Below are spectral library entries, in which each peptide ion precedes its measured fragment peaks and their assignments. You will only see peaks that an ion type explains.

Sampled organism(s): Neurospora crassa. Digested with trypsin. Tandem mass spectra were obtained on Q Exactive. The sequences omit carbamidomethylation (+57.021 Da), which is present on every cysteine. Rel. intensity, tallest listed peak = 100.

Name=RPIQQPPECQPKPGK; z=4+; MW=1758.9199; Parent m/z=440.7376
mz Abundance ion
101.072 65 Imm-Q
129.103 100 y_1-H2O
130.087 27 y_1-NH3
147.113 38 y_1
175.120 35 b_3-H2O²⁺
204.135 23 y_2
254.162 58 b_2
301.188 89 y_3
323.208 18 internal-PKP
367.246 68 b_3
495.306 70 b_4
520.762 36 y_9²⁺
526.334 31 y_5
569.291 22 y_10²⁺
595.369 19 a_5
623.362 24 b_5
//
How sure: firm